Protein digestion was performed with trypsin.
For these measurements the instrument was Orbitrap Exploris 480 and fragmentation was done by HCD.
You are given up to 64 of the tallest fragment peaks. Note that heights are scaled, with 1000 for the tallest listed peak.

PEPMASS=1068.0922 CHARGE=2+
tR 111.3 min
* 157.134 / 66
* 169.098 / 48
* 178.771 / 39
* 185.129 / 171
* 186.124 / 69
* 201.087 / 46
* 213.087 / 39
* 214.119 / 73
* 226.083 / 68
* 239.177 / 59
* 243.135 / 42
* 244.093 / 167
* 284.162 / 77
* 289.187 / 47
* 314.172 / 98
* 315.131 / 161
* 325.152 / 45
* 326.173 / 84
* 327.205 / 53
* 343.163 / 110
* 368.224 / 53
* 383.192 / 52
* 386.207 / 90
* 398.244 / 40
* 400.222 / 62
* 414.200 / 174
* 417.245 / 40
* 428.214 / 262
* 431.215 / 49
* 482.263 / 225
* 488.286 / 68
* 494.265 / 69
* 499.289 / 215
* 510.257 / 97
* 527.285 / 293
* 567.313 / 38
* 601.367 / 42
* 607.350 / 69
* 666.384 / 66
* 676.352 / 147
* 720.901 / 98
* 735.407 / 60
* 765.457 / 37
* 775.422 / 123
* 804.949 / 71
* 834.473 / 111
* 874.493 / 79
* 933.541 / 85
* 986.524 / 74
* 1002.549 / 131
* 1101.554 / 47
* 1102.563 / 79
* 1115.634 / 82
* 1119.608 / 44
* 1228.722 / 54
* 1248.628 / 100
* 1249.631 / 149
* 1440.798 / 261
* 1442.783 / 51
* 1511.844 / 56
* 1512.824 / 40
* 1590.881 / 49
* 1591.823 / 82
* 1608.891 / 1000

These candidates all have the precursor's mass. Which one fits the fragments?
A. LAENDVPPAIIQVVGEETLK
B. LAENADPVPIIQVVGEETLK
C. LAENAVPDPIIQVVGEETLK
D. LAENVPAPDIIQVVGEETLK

Option D. Matched ions (b and y): 9 for A, 9 for B, 11 for C and 15 for D.

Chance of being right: 90%
Peak annotations: 676.352 is y6 | 775.422 is y7 | 874.493 is y8 | 1002.549 is y9 | 1115.634 is y10 | 1228.722 is y11 | 1440.798 is y13 | 720.901 is y13++ | 1511.844 is y14 | 1608.891 is y15 | 804.949 is y15++ | 185.129 is b2 | 314.172 is b3 | 428.214 is b4 | 527.285 is b5 | 1590.881 is y15-H2O | 510.257 is b5-NH3 | 1442.783 is b14-NH3 | 157.134 is a2 | 400.222 is a4 | 499.289 is a5 | 169.098 is int. PA | 186.124 is int. NV-CO | 201.087 is int. AE | 213.087 is int. PD | 214.119 is int. NV | 226.083 is int. EN-H2O | 244.093 is int. EN | 315.131 is int. AEN | 325.152 is int. ENV-H2O | 326.173 is int. PDI | 327.205 is int. QVV | 343.163 is int. ENV | 414.200 is int. AENV | 494.265 is int. PAPDI | 567.313 is int. PDIIQ | 607.350 is int. PAPDII | 666.384 is int. PDIIQV